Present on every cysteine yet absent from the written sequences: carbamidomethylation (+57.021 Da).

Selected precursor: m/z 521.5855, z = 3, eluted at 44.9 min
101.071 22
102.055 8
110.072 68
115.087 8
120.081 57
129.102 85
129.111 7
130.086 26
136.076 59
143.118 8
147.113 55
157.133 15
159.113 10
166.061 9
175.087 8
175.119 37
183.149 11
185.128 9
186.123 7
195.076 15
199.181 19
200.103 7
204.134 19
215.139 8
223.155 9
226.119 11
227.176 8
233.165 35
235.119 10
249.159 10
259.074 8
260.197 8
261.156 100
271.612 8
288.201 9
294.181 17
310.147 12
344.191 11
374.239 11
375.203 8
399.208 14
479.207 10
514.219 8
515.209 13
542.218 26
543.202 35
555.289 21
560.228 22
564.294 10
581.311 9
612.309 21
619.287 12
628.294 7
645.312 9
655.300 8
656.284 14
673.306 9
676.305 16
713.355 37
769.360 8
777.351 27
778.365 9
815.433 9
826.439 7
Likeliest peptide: QM(ox)FHIITGPNM(ox)GGK - confident, 99%
PTMs: oxidation on M2 and oxidation on M11; Elemental formula: C67H107N19O20S2; Theoretical neutral mass: 1561.7381 Da; Mass error: -2.2 ppm; Explained intensity: 64%; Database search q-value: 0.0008; Taxon: Homo sapiens; Order not shown by the fragments: Q1-H4, P9-M11
Peaks accounted for: 101.071 a(1), 110.072 H immonium, 120.081 F immonium, 129.102 y(1)-H2O, 130.086 y(1)-NH3, 147.113 y(1), 186.123 y(2)-H2O, 199.181 int. II-CO, 204.134 y(2), 215.139 int. IT, 227.176 int. II, 259.074 b(2)-NH3, 261.156 y(3), 271.612 b(4)-H2O++, 310.147 y(6)++, 344.191 y(4)-CH4SO, 542.218 b(4)-H2O, 543.202 b(4)-NH3, 555.289 y(6)-CH4SO, 560.228 b(4), 612.309 y(7)-CH4SO, 619.287 y(6), 655.300 b(5)-H2O, 656.284 b(5)-NH3, 673.306 b(5), 676.305 y(7), 713.355 y(8)-CH4SO, 769.360 b(6)-NH3, 777.351 y(8), 826.439 y(9)-CH4SO

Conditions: The material is from Homo sapiens. Sample details: strain: VCaP; material: prostate cancer cell line. Proteins were cut into peptides with trypsin. Recorded with HCD fragmentation (instrument: Q Exactive Plus).